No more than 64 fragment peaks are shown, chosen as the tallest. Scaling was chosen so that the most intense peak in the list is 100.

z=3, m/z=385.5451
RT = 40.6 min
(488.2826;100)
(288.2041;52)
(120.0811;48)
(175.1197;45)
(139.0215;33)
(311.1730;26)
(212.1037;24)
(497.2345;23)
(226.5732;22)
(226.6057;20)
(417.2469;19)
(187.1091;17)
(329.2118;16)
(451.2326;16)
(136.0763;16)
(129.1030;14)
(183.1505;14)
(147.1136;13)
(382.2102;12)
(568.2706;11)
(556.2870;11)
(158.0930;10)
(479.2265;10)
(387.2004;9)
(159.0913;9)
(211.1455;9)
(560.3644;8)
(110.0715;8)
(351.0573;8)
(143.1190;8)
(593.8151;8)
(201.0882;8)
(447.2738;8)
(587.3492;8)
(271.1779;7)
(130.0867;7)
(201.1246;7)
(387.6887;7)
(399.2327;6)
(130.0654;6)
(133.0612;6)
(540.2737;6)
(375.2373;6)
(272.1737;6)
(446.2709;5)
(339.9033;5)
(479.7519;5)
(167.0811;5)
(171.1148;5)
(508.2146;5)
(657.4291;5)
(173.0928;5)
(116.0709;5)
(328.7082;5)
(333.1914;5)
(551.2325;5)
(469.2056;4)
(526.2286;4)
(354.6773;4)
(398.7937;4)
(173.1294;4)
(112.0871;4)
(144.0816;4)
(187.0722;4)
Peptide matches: {"PNVADAVAELR": 0.99}
Mods: none; Molecular formula: C49H83N15O17; Precursor mass error: +3.7 ppm; Bonds covered: 9 of 10; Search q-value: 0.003; Neutral mass: 1153.613 Da; Order not fixed by the main ion series: P1-N2
What each peak is: y(4)+ 488.2826, y(2)+ 288.2041, y(1)+ 175.1197, b(3)+ 311.1730, b(2)+ 212.1037, b(5)+ 497.2345, y(3)+ 417.2469, b(4)+ 382.2102, b(6)+ 568.2706, y(1)-NH3+ 158.0930, b(5)-H2O+ 479.2265, int(VA-CO) 143.1190, int(AE) 201.0882, y(5)+ 587.3492, y(2)-NH3+ 271.1779, y(3)-H2O+ 399.2327, int(VA) 171.1148, int(AE-CO) 173.0928, imm(R-NH3) 112.0871, int(AD) 187.0722

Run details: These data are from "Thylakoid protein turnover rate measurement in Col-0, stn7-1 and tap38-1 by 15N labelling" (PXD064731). Species sampled: Arabidopsis thaliana. Conditions of this sample: strain: Col-0; genotype: wild type; treatment: 15N metabolic labelling. Digestion: trypsin. Instrument used: Orbitrap Exploris 240. Fragmentation used: HCD.